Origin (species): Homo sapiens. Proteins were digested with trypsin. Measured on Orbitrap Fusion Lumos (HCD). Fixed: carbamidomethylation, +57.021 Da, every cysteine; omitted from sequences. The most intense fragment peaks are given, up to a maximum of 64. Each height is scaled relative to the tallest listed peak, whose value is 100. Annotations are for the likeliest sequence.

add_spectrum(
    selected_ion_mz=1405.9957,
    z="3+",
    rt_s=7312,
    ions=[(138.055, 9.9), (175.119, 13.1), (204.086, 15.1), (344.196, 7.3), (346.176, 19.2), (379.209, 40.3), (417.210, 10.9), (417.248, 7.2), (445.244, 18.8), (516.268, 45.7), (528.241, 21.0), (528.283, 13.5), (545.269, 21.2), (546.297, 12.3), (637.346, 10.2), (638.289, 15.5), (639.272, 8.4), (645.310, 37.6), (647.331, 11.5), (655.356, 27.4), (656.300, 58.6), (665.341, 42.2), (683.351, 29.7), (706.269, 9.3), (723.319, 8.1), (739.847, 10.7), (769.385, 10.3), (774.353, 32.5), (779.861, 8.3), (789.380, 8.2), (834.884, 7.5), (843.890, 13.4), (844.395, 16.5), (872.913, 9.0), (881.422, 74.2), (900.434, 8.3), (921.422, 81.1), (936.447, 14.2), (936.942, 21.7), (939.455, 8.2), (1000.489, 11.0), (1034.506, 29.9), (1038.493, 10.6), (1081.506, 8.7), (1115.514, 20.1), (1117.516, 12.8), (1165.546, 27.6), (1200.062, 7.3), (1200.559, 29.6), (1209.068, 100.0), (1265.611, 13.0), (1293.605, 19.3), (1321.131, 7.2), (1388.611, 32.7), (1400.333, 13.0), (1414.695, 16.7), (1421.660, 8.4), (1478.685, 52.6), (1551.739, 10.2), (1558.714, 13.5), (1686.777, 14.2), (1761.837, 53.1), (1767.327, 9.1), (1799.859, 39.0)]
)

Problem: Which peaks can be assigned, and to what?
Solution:
175.119 y1
379.209 y3
516.268 y4
645.310 y5
774.353 y6
921.422 y7
1034.506 y8
1165.546 y9
1293.605 y10
1421.660 y11
1478.685 y12
739.847 y12++
789.380 y13++
1761.837 y15
881.422 y15++
1081.506 y19++
1209.068 y22++
1265.611 y23++
1414.695 y26++
1767.327 y33++
346.176 b3
445.244 b4
546.297 b5
683.351 b6
1000.489 b9
1115.514 b10
1388.611 b13
723.319 b14++
1558.714 b15
779.861 b15++
1686.777 b16
843.890 b16++
1799.859 b17
900.434 b17++
872.913 y15-NH3++
936.447 y16-H2O++
936.942 y16-NH3++
1200.062 y22-H2O++
1200.559 y22-NH3++
1321.131 y24-NH3++
528.283 b5-H2O
665.341 b6-H2O
834.884 b16-H2O++
417.248 a4
655.356 a6
1400.333 p-NH3+++
344.196 internal PFV
528.241 internal PGTSGQ
844.395 b16++ 13C

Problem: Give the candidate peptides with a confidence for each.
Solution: TPFVTHPGYDTGN(+0.98)GIQLPGTSGQQPSVGQQMIFEEHGFR
Conf.: good

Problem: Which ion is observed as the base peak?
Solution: The peak at m/z 1209.068 belongs to y22++, i.e. the last 22 residues (PGTSGQQPSVGQQMIFEEHGFR), charge 2+.

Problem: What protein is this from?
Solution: Fibronectin (FN1, P02751), residues 2111 to 2149.

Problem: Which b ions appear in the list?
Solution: b3, b4, b5, b6, b9, b10, b13, b14, b15, b16 and b17.

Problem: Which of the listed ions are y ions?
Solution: y1, y3, y4, y5, y6, y7, y8, y9, y10, y11, y12, y13, y15, y19, y22, y23, y26 and y33.